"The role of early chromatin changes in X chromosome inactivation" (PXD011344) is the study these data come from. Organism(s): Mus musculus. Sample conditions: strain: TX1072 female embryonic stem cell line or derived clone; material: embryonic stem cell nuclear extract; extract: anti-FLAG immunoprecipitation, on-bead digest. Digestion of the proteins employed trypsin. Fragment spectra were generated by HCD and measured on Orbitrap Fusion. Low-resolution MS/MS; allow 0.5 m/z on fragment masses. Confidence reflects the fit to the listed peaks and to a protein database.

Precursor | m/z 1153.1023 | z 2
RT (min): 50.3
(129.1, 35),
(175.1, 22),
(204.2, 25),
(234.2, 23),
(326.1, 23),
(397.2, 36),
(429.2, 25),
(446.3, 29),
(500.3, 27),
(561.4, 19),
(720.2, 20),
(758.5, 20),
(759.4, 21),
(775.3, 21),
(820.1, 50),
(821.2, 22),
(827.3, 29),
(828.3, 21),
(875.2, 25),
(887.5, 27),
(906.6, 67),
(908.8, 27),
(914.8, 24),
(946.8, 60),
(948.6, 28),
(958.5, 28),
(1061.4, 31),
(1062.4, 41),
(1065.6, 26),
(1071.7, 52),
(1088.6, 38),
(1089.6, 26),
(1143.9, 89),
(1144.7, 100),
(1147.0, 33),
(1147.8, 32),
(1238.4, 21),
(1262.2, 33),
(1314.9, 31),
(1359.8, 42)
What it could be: {"TRVTTSLQALATGTELTDQNGK": "90%"}
Elemental formula: C95H165N29O37
Calculated monoisotopic mass: 2304.1921 Da
Precursor error: -0.9 ppm
Intensity explained: 32%
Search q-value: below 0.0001
Taxon: Mus musculus
Measured neutral mass: 2304.190 Da
Assignments: p-H2O++ = 1143.9 | b10+ = 1071.7 | y10+ = 1062.4 | y1-H2O+ = 129.1 | y4+ = 446.3 | b9+ = 958.5 | b8+ = 887.5 | y2+ = 204.2 | y4-NH3+ = 429.2 | b7+ = 759.4 | y7+ = 775.3 | y7-NH3+ = 758.5 | y5+ = 561.4